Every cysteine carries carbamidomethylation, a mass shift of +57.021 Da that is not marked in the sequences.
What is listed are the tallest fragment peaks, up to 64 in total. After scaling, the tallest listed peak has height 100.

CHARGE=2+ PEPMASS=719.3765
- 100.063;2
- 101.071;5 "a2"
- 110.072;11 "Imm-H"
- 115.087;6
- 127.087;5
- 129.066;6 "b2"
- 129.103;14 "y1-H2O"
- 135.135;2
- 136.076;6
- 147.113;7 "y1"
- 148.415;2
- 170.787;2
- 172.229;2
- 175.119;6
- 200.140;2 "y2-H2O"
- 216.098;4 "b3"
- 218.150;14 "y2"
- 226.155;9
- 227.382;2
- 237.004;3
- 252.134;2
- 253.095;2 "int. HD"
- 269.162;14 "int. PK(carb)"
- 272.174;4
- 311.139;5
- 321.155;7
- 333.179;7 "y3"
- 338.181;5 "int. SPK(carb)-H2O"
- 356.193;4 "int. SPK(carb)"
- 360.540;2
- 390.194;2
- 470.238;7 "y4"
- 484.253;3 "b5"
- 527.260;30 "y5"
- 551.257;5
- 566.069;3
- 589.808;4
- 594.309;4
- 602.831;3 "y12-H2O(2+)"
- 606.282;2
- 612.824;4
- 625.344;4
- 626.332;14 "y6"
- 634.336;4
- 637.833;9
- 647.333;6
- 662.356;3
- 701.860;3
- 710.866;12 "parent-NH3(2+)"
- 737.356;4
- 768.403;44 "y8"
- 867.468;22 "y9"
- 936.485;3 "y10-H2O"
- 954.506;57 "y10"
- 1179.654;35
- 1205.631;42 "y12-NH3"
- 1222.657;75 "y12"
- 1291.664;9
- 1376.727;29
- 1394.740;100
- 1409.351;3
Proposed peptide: AGSPK(carb)SVAAVGHDAK
Confidence in the match: 90%
Modifications: carbamylation on K5
Chemical formula: C60H100N20O21
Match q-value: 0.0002
Residues the ladder does not order: A1-G2, P4-K5

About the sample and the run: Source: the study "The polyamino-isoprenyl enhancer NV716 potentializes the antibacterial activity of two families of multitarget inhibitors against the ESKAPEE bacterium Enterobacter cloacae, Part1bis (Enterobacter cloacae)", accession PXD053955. Sample: Enterobacter cloacae. The proteins had been digested by trypsin. Run on Q Exactive Plus. Where isotope peaks gave a fragment's charge, it was converted to its singly charged m/z.